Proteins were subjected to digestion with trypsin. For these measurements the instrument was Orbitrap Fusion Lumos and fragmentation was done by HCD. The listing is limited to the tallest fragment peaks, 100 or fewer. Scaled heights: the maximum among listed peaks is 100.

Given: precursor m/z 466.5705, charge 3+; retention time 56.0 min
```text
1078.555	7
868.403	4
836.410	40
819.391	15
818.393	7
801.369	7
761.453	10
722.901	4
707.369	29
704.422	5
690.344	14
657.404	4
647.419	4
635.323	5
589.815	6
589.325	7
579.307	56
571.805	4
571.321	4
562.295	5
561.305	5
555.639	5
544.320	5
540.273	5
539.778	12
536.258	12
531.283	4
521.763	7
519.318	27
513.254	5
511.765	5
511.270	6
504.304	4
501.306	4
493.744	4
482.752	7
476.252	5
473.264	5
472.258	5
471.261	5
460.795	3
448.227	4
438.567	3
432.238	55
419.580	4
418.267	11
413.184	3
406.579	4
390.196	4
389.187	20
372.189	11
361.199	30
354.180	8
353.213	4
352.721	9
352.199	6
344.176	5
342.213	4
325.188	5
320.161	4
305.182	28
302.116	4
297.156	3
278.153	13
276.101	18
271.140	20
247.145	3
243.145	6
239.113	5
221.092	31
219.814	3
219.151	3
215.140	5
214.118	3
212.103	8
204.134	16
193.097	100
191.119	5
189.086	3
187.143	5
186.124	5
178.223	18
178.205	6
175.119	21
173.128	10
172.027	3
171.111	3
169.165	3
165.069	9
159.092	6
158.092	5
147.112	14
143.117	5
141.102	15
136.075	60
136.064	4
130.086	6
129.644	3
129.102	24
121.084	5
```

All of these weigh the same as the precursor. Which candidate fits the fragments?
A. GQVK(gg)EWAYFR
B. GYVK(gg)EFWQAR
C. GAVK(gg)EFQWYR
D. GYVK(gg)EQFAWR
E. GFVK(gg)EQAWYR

D, peptide GYVK(gg)EQFAWR. Matched ions (b and y): 1 for A, 9 for B, 2 for C, 13 for D and 1 for E.

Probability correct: 0.99
Peak identities:
mz,ion
136.075,Imm-Y
158.092,y1-NH3
159.092,Imm-W
175.119,y1
193.097,a2
221.092,b2
320.161,b3
342.213,VK(gg) internal
344.176,y2-NH3
354.180,y5²⁺
361.199,y2
372.189,K(gg)E internal
432.238,y3
471.261,VK(gg)E internal
539.778,y7²⁺
562.295,b4
579.307,y4
690.344,y5-NH3
707.369,y5
818.393,y6-H2O
819.391,b6
836.410,y6
1078.555,y7